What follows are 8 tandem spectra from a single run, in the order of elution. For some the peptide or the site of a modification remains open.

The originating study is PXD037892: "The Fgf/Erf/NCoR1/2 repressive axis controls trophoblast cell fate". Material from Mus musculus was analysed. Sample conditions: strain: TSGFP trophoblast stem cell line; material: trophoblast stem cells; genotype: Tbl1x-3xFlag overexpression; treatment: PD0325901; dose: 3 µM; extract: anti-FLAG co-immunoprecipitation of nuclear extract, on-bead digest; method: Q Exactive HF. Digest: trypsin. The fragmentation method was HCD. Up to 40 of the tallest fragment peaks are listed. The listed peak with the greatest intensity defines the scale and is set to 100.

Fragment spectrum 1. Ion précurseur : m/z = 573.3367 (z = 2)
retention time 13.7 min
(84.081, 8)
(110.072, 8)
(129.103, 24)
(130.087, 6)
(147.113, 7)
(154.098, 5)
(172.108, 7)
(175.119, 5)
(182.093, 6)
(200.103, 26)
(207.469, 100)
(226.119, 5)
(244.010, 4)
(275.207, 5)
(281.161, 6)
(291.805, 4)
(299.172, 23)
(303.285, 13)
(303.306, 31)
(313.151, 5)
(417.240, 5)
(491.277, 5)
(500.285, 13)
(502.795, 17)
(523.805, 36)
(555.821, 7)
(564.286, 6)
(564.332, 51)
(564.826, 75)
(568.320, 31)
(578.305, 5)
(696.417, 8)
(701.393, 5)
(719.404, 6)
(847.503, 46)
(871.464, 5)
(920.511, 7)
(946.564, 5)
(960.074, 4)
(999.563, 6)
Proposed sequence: QAVPEKPVKK and a sodium ion in place of a proton (+21.982 Da), position not fixed by the fragments
Conf.: tentative
Assigned peaks: precursor-NH3 2+ = 564.826, precursor-H2O 2+ = 564.332, y7 = 847.503, b2 = 200.103, y1-H2O = 129.103, b3 = 299.172, b9 2+ = 500.285, imm. K-NH3 = 84.081, y1 = 147.113, a2 = 172.108, y1-NH3 = 130.087, b9 = 999.563, b3-H2O = 281.161, b2-H2O = 182.093, y2 = 275.207, internal-PE[Cation:Na]KPVK = 701.393, y8 = 946.564, b8 = 871.464, b9-H2O 2+ = 491.277

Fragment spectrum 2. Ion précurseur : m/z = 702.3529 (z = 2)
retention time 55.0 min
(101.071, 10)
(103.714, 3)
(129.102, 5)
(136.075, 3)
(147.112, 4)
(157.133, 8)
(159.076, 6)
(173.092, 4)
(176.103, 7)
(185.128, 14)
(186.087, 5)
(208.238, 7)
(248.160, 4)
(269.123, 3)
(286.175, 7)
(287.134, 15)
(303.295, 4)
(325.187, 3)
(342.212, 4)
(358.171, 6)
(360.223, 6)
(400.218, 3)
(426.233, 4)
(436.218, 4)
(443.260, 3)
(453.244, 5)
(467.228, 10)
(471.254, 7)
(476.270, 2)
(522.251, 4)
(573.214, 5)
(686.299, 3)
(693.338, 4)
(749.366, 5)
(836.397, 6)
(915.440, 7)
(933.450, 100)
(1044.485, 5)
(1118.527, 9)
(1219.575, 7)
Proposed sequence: LATGQPSGSEDLTK
Conf.: confident
Monoisotopic mass: 1402.6940 Da
Intensity explained: 84%
Assigned peaks: y9 = 933.450, internal-TGQ = 287.134, b2 = 185.128, imm. Q = 101.071, y9 2+ = 467.228, y11 = 1118.527, a2 = 157.133, b3 = 286.175, b5 = 471.254, y12 = 1219.575, y9-H2O = 915.440, internal-TG = 159.076, internal-ATGQ = 358.171, y8 = 836.397, y7 = 749.366, b5-H2O = 453.244, internal-GQ = 186.087, y1-H2O = 129.102, y10-NH3 = 1044.485, internal-PSGSED = 573.214, y1 = 147.112, y10-H2O 2+ = 522.251, y2 = 248.160, internal-AT = 173.092, b4-H2O = 325.187, a5 = 443.260, internal-TGQ-H2O = 269.123, y4 = 476.270

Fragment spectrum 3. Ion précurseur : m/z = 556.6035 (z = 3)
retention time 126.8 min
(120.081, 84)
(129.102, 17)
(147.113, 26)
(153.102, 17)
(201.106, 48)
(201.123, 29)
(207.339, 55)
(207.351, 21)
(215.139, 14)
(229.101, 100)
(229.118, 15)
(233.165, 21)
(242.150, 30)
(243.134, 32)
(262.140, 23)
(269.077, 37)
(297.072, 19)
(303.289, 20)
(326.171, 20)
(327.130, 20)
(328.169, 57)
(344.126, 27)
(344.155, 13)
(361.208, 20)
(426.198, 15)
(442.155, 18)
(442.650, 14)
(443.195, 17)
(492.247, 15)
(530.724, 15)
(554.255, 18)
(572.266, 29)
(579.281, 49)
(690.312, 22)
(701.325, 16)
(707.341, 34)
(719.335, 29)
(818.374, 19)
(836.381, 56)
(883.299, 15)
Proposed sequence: QSQVEFLEQSMVDK
Conf.: confident
Monoisotopic mass: 1666.7872 Da
Intensity explained: 52%
Assigned peaks: imm. F = 120.081, y7 = 836.381, y5 = 579.281, y6 = 707.341, internal-LE = 243.134, internal-VE-CO = 201.123, b6 = 719.335, b5 = 572.266, y1 = 147.113, y2 = 262.140, y6-NH3 = 690.312, y3 = 361.208, b3-NH3 = 327.130, y7-H2O = 818.374, b5-H2O = 554.255, y1-H2O = 129.102, b6-H2O = 701.325, b4-NH3 = 426.198, y4 = 492.247, internal-VE = 229.118, internal-LE-CO = 215.139, b3 = 344.155

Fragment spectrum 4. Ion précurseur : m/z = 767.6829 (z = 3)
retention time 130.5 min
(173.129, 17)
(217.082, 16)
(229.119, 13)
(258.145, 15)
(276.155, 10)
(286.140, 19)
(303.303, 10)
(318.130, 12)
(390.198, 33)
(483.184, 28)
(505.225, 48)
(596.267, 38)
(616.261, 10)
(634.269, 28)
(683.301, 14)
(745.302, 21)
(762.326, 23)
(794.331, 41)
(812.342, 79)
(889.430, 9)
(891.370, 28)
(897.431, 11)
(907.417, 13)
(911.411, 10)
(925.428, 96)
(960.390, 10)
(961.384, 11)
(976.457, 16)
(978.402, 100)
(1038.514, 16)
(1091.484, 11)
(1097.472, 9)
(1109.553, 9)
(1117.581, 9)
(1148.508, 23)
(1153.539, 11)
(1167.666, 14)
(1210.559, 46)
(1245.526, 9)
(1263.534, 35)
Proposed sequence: SEHEISEIIDGLSEQEN[Deamidated]NEK
Conf.: fairly confident
Alternatives: SEHEISEIIDGLSEQENN[Deamidated]EK, doubtful
Monoisotopic mass: 2300.0292 Da
Intensity explained: 88%
Assigned peaks for the first candidate: y8 = 978.402, b8 = 925.428, b7 = 812.342, y4 = 505.225, b11 = 1210.559, b7-H2O = 794.331, b5 = 596.267, y11 = 1263.534, y3 = 390.198, y7 = 891.370, b4 = 483.184, y5 = 634.269, y10 = 1148.508, y6 = 762.326, y6-NH3 = 745.302, internal-IDG = 286.140, b2 = 217.082, b9 = 1038.514, y2-H2O = 258.145, b6 = 683.301, internal-ID = 229.119, b8-H2O = 907.417, y8-NH3 = 961.384, b10 = 1153.539, y9 = 1091.484, a8 = 897.431, y5-H2O = 616.261, y2 = 276.155, y8-H2O = 960.390, y11-H2O = 1245.526

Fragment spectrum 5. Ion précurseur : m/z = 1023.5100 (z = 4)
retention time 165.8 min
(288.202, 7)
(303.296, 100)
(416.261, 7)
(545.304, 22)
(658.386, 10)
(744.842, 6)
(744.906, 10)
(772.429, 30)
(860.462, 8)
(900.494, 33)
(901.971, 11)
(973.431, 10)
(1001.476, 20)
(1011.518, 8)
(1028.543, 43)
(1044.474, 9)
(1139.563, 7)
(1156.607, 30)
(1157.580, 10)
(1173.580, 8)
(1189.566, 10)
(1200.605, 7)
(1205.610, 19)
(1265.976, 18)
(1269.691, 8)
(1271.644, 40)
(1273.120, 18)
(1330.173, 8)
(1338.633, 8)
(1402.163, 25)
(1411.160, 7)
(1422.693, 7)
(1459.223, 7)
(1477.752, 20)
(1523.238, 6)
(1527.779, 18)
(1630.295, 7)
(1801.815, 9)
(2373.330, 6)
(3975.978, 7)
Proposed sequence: EM[Oxidation]PTPQLSHVSESVNNSIFHQIAEQ[Deamidated]LQQQNLEQLR selected as M+1
Conf.: doubtful
Alternatives: EM[Oxidation]PTPQLSHVSESVNNSIFHQIAEQLQQQNLEQLR selected as M+2, doubtful; EM[Oxidation]PTPQLSHVSESVNN[Deamidated]SIFHQIAEQLQQQNLEQLR selected as M+1, doubtful; EM[Oxidation]PTPQLSHVSESVN[Deamidated]NSIFHQIAEQLQQQNLEQLR selected as M+1, doubtful
Assigned peaks for the first candidate: y8 = 1028.543, y7 = 900.494, y9 = 1156.607, y6 = 772.429, b25-H2O 2+ = 1402.163, y4 = 545.304, y25 2+ = 1477.752, y12 = 1527.779, b23-H2O 2+ = 1273.120, y5 = 658.386, y30 3+ = 1173.580, y10 = 1269.691, y8-NH3 = 1011.518, b25 2+ = 1411.160, y3 = 416.261, y28-H2O 2+ = 1630.295, y2 = 288.202

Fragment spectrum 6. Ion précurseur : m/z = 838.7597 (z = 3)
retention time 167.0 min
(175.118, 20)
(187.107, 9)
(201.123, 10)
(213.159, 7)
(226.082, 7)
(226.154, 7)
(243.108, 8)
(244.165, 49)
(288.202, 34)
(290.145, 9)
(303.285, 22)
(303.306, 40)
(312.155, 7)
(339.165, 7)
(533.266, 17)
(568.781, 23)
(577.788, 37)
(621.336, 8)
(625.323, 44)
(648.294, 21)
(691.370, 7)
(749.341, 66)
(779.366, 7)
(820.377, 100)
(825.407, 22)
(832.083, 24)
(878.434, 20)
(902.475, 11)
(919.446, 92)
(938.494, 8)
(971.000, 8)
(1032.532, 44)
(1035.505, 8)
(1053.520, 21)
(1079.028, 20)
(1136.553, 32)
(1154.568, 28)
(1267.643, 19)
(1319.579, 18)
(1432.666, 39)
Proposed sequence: DVPPSIN[Deamidated]TTNIDTLLVATDQTER
Conf.: tentative
Alternatives: DVPPSINTTN[Deamidated]IDTLLVATDQTER, doubtful; DVPPSINTTNIDTLLVATDQTER selected as M+1, doubtful
Assigned peaks for the first candidate: y7 = 820.377, y8 = 919.446, y6 = 749.341, y9 = 1032.532, b11-NH3 = 1136.553, y19 2+ = 1053.520, y5 = 648.294, y1 = 175.118, y4 = 533.266, internal-SI = 201.123, a2 = 187.107, b3 = 312.155, internal-LV = 213.159

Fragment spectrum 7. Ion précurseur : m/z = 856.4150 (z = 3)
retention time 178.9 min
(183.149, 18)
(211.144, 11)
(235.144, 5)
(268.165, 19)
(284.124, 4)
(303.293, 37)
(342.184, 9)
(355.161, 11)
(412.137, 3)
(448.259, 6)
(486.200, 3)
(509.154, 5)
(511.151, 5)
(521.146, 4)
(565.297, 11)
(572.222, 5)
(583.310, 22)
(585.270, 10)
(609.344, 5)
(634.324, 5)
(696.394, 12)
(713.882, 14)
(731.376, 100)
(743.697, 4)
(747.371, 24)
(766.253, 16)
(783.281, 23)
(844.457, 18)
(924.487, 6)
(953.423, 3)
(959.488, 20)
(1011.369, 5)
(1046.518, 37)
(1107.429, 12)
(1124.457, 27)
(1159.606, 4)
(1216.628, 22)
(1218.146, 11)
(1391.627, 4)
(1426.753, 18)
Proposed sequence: VYC[Methylthio]ENQPM[Oxidation]LPIGLSDIPGEAMVK selected as M+1
Conf.: leaning
Alternatives: VYC[Methylthio]ENQPMLP[Oxidation]IGLSDIPGEAMVK selected as M+1, doubtful
Assigned peaks for the first candidate: y7 = 731.376, y10 = 1046.518, b6 = 783.281, y12 = 1216.628, internal-PIGLSD = 583.310, y9 = 959.488, internal-PIG = 268.165, y8 = 844.457, internal-LP-CO = 183.149, y14 = 1426.753, b6-NH3 = 766.253, y14 2+ = 713.882, internal-PGEA = 355.161, internal-LP = 211.144, internal-PGEAMV = 585.270, y4 = 448.259, a2 = 235.144, y6 = 634.324, internal-C[Methylthio]ENQ = 521.146, internal-PGE = 284.124, y11 = 1159.606, internal-PGEAM = 486.200, b3 = 412.137

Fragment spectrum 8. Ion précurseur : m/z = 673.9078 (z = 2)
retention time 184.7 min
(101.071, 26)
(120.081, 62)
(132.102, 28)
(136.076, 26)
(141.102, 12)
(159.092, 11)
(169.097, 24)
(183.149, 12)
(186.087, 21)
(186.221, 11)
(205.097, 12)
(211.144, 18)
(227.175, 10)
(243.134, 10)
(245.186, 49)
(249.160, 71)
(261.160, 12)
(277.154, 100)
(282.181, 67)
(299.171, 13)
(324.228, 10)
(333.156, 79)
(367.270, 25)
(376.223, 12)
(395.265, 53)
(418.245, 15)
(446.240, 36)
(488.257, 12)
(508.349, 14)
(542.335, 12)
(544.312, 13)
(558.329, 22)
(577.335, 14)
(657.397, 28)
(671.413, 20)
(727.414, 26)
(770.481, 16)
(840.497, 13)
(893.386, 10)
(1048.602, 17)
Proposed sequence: IYVPALIFGQLL
Conf.: confident
Monoisotopic mass: 1345.8010 Da
Intensity explained: 76%
Assigned peaks: b2 = 277.154, internal-FGQ = 333.156, a2 = 249.160, internal-PAL = 282.181, imm. F = 120.081, internal-PALI = 395.265, y2 = 245.186, internal-IFGQ = 446.240, y1 = 132.102, b6 = 657.397, imm. Q = 101.071, imm. Y = 136.076, internal-PA = 169.097, internal-GQ = 186.087, b7 = 770.481, y5 = 577.335, internal-GQL = 299.171, b5 = 544.312, internal-FG = 205.097, internal-PA-CO = 141.102, b3 = 376.223, internal-IF = 261.160, internal-PALIF = 542.335, y2-H2O = 227.175